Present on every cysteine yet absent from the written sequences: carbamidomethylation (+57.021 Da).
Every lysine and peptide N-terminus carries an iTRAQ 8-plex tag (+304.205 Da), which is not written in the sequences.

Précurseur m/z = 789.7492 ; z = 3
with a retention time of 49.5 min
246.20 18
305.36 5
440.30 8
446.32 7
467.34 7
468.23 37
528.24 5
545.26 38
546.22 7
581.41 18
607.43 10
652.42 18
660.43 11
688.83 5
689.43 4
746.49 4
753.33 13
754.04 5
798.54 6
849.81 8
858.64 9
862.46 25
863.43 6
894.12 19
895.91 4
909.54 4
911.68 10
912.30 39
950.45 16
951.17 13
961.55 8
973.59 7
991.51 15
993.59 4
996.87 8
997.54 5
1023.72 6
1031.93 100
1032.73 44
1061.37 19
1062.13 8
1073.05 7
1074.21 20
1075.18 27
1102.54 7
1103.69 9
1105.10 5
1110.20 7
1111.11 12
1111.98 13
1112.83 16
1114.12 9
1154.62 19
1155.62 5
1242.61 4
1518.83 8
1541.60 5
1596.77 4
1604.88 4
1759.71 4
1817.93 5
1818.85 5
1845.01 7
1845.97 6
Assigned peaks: 246.20 = y2 +AR; 446.32 = y4 +AE; 545.26 = y5 +V; 660.43 = y6 +D; 862.46 = y7 +W[+15.9949]; 991.51 = y8 +E; 1154.62 = y9 +Y; 858.64 = y11++ +EK; 894.12 = y12++ +A; 950.45 = y13++ +L; 468.23 = b1 +Y; 581.41 = b2 +L; 652.42 = b3 +A; 607.43 = b5++ +EK; 753.33 = b7++ +YE; 912.30 = b9++ +W[+15.9949]D; 961.55 = b10++ +V; 996.87 = b11++ +A; 1061.37 = b12++ +E; 528.24 = y5-NH3; 973.59 = y8-H2O; 440.30 = a1; 546.22 = y5 iso1; 863.43 = y7 iso1; 1155.62 = y9 iso1
First choice: YLAEKYEW[+15.9949]DVAEAR (confidence 0.90)
Modified residues: oxidation on W8
Chemical formula: C94[13C]14H163N25[15N]2O32
Calculated monoisotopic mass: 2366.2368 Da
Error: -4.6 ppm
Backbone bonds with an ion: 11 of 13
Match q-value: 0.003
Precursor neutral mass: 2366.226 Da

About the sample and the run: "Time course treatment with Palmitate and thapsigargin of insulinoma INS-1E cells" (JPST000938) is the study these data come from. Taxonomy: Rattus rattus. The sample: material: INS-1E insulinoma cells; strain: INS-1E. Proteolytic enzyme: trypsin. Fragmentation: CID; instrument: LTQ Orbitrap Velos. MS2 resolution: low (0.5 m/z tolerance).